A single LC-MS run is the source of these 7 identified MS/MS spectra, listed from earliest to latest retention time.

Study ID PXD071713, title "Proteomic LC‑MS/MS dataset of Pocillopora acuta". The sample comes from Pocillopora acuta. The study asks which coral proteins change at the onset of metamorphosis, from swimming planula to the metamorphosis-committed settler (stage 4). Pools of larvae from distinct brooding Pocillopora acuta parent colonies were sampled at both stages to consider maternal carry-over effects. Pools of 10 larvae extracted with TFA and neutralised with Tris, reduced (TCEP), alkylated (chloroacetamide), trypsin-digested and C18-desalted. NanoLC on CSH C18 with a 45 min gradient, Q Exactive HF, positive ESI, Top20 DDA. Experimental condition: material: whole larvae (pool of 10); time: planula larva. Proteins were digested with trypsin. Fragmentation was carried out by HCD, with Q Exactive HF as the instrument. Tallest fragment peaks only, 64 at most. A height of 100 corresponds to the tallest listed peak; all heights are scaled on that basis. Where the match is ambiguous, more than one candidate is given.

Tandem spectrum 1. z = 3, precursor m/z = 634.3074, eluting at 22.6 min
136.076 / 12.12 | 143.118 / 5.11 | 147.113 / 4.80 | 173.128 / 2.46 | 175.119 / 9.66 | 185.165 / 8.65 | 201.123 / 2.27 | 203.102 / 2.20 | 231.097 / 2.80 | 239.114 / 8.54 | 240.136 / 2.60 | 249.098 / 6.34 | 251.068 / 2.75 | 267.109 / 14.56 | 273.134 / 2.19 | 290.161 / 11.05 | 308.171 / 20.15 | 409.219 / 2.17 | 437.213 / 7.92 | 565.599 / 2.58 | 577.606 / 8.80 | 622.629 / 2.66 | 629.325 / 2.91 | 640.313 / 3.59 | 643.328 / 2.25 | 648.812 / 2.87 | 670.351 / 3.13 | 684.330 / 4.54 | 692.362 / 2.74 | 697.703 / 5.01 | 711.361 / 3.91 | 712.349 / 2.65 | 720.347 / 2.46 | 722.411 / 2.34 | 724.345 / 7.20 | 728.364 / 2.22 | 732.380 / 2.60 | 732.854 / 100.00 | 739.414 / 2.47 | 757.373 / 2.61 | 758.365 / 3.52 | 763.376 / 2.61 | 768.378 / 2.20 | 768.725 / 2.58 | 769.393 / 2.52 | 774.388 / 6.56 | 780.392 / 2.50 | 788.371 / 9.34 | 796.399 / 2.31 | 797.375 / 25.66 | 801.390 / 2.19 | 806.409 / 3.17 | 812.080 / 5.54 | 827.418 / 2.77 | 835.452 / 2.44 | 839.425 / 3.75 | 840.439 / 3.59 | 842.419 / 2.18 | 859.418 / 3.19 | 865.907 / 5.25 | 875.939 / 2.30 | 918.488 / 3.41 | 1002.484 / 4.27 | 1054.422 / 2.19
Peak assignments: 136.08 imm(Y), 143.12 a2, 175.12 y1, 239.11 HE-CO internal, 249.10 HE-H2O internal, 267.11 HE internal, 290.16 b3-H2O, 308.17 b3, 409.22 a4, 437.21 b4, 577.61 y13+++, 648.81 y9++, 684.33 y10++, 711.36 y5-NH3, 724.35 y11-NH3++, 732.85 y11++, 788.37 y12-H2O++, 797.38 y12++, 865.91 y13++, 1002.48 y7-NH3
Call: GLHEPANYYQAYYRR 90%
Explained intensity: 67%

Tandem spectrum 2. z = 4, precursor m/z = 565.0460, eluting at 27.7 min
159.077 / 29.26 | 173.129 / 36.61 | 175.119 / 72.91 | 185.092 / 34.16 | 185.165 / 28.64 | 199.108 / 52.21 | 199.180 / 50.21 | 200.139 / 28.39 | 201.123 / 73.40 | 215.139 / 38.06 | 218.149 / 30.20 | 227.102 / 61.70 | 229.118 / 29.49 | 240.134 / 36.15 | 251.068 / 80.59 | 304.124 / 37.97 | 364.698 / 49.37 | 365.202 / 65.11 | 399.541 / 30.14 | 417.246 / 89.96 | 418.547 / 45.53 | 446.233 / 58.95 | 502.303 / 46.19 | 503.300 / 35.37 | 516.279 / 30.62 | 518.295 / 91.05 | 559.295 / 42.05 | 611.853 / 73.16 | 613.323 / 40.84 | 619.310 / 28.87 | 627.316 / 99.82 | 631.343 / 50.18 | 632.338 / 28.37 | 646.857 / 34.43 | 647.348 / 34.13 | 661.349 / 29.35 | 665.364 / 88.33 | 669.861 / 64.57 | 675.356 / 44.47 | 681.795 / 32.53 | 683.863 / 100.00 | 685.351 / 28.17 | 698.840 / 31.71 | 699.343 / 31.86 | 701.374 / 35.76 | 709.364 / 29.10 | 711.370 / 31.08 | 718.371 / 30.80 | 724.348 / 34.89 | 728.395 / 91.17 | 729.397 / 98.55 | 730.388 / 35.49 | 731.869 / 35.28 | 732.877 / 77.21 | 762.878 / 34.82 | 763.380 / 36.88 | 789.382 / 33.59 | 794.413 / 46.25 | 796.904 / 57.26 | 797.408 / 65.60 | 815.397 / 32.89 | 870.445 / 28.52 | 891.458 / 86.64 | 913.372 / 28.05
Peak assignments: 200.14 y2-H2O, 201.12 y2-NH3, 218.15 y2, 240.13 b2-NH3, 399.54 b10+++, 417.25 y5, 418.55 b11+++, 446.23 y9++, 518.30 y6, 627.32 b11++, 647.35 y7-H2O, 665.36 y7, 675.36 b12-NH3++, 683.86 b12++, 794.41 y8, 796.90 b14++, 797.41 b14++ isotope, 870.45 b15++, 891.46 y9
Call: KQDKEYGPIHGLPEFTGAAAK 90%
Explained intensity: 37%

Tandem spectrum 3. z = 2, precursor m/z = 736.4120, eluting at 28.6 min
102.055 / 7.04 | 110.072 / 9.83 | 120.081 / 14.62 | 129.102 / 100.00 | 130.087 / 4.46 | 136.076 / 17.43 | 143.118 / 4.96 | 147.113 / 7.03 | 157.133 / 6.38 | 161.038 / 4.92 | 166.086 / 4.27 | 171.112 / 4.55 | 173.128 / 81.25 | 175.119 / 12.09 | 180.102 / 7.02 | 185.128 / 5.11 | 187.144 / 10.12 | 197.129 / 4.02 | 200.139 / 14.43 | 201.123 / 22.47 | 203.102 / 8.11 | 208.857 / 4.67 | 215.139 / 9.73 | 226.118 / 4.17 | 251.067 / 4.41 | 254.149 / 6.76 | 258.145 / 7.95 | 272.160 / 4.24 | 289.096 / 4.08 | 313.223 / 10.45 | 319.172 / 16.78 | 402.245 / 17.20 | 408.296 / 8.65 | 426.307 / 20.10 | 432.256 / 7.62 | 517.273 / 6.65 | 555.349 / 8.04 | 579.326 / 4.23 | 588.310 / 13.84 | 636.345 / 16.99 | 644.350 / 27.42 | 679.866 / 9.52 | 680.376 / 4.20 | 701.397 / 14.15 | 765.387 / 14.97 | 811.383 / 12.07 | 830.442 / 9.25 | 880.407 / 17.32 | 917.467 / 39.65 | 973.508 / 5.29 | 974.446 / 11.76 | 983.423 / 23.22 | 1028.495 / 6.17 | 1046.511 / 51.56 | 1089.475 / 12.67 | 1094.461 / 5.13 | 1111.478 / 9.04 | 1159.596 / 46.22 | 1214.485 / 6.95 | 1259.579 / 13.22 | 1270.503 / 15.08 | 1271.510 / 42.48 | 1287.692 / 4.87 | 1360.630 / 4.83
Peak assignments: 102.06 imm(E), 157.13 a2, 175.12 y1, 185.13 b2, 313.22 b3, 402.25 y3, 408.30 b4-H2O, 426.31 b4, 517.27 y4, 555.35 b5, 588.31 y5, 644.35 y11++, 679.87 y12++, 701.40 y6, 830.44 y7, 917.47 y8, 1028.50 y9-H2O, 1046.51 y9, 1159.60 y10, 1287.69 y11
Call: LAKLESELADINR 99%
Explained intensity: 35%
Apparently also in the isolation window: ITGLDYGSEYEVK, charge 2, m/z 737.36; its peaks: 147.11 y1, 215.14 b2, 272.16 b3, 811.38 y7, 974.45 y8, 1089.48 y9, 1259.58 y11, 1360.63 y12

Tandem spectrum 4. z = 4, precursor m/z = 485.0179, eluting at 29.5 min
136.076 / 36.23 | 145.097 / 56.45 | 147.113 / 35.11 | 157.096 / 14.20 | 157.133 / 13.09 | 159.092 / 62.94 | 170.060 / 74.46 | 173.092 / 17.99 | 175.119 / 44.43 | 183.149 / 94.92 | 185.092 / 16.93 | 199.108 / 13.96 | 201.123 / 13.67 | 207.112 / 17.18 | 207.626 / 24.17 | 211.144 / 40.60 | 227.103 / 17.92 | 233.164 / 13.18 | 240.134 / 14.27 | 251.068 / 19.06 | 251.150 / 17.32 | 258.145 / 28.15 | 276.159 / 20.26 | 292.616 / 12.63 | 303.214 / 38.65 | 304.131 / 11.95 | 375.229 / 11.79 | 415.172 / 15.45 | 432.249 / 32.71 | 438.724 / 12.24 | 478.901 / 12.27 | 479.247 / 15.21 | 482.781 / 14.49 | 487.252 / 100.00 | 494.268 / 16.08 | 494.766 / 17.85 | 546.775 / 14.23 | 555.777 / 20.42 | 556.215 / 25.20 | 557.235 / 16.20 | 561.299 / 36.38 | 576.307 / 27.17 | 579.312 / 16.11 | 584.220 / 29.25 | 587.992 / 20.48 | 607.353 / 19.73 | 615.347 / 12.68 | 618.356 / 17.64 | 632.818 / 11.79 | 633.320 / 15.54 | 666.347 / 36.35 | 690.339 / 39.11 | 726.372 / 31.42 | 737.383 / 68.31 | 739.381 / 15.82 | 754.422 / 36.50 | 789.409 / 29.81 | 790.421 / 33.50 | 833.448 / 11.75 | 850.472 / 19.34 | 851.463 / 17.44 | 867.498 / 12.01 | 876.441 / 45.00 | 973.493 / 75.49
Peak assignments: 157.10 PS-CO internal, 175.12 y1, 183.15 a2, 185.09 PS internal, 207.63 y3-H2O++, 211.14 b2, 240.13 EK-H2O internal, 251.15 LH internal, 258.15 EK internal, 303.21 y2, 432.25 y3, 438.72 y7++, 482.78 b8++, 487.25 y8++, 546.78 y9-H2O++, 555.78 y9++, 561.30 y4, 576.31 y14+++, 615.35 b11-H2O++, 690.34 y5, 726.37 y12++, 789.41 y6, 790.42 y13++, 876.44 y7, 973.49 y8
Call: PLFKDLLHPSVEEEKR 99%
Explained intensity: 48%

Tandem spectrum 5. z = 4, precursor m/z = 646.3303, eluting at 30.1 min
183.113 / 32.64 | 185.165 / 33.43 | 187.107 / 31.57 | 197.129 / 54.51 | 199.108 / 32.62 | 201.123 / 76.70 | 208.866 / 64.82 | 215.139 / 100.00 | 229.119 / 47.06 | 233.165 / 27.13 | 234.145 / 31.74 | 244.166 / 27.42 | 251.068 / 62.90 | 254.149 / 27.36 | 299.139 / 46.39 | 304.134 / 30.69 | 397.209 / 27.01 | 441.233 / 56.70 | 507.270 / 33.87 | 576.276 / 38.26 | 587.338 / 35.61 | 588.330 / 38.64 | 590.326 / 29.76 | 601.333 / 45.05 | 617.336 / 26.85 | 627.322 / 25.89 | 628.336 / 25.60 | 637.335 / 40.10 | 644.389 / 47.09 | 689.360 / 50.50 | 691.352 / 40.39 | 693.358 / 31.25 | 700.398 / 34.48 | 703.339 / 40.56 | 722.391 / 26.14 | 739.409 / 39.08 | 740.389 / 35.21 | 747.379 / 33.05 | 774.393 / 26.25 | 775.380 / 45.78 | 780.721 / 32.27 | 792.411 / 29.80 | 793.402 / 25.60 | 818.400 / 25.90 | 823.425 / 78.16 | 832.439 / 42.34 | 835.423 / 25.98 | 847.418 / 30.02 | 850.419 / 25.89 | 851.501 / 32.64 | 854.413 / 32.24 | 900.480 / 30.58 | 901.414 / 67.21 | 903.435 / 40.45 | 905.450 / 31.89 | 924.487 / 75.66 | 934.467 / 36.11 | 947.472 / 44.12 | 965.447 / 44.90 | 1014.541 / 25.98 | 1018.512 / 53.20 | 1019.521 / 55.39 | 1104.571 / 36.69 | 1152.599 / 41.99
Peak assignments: 215.14 a2, 507.27 y4, 617.34 y11-H2O++, 693.36 y19+++, 722.39 y6, 740.39 y13++, 780.72 y21+++, 823.43 y15-H2O++, 832.44 y15++, 901.41 b8-H2O, 924.49 y8, 1152.60 y10
Call: EIFDSRGNPSVEVDITTSKGQFR 90%
Explained intensity: 23%

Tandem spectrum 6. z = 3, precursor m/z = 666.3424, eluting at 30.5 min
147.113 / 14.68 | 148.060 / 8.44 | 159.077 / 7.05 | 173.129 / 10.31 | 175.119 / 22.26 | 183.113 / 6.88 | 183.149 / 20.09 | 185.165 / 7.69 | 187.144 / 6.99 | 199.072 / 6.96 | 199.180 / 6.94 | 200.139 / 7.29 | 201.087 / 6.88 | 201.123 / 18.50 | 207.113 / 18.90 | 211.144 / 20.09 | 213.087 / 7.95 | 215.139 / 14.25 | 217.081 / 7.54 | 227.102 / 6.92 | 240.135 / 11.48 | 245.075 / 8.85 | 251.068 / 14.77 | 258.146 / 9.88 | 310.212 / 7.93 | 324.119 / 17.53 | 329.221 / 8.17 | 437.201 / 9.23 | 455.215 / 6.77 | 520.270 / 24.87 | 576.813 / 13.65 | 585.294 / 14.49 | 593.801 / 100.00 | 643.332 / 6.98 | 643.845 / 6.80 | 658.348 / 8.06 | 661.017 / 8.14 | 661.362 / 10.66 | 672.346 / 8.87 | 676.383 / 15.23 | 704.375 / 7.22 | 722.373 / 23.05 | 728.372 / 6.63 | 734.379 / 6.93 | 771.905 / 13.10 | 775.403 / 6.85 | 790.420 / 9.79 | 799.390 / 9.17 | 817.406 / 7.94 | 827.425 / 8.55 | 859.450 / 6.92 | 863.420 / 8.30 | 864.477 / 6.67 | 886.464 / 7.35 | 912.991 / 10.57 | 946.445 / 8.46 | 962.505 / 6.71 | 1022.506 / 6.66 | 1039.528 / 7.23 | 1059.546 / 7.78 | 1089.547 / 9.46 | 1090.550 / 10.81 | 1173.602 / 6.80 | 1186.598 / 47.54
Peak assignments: 175.12 y1, 217.08 a2, 240.14 VTG-H2O internal, 245.08 b2, 258.15 VTG internal, 310.21 PLV internal, 324.12 b3-H2O, 437.20 b4-H2O, 455.22 b4, 585.29 y10-NH3++, 593.80 y10++, 643.33 y11++, 676.38 y5, 722.37 y13++, 771.91 y14++, 790.42 y6, 1089.55 y9, 1090.55 y9 isotope, 1186.60 y10
Call: EDPLVTGVPGNQNPFKER 99%
Explained intensity: 45%

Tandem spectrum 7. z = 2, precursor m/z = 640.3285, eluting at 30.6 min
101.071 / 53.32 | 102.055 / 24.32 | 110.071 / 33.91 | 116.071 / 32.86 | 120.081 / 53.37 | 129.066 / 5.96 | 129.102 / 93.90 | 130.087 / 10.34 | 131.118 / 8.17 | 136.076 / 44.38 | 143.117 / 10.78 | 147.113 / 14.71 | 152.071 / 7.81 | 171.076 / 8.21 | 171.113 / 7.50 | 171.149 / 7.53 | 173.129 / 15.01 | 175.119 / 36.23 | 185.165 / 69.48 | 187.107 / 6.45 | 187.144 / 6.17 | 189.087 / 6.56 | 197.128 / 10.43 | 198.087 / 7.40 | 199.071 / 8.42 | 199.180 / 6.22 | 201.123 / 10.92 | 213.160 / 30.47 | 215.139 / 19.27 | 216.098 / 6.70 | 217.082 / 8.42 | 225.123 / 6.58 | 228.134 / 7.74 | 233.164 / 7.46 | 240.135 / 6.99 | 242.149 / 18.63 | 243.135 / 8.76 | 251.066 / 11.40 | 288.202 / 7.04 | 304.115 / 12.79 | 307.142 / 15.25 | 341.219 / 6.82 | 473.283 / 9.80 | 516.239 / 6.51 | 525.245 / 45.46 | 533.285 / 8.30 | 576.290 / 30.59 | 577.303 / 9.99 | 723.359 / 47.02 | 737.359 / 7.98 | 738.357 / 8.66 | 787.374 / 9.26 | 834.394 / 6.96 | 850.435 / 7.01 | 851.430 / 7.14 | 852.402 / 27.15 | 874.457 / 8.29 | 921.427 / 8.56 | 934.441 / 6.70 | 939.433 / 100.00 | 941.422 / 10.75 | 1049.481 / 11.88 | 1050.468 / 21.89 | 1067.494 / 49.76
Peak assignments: 101.07 imm(Q), 102.06 imm(E), 120.08 imm(F), 175.12 y1, 185.17 a2, 189.09 SE-CO internal, 198.09 QS-H2O internal, 199.07 SE-H2O internal, 213.16 b2, 216.10 QS internal, 217.08 SE internal, 242.15 LQ internal, 288.20 y2, 341.22 b3, 473.28 y4, 525.25 y9-H2O++, 576.29 y5, 723.36 y6, 834.39 y7-H2O, 852.40 y7, 939.43 y8, 1049.48 y9-H2O, 1050.47 y9-NH3, 1067.49 y9
Call: VLQSEFCNAIR 90%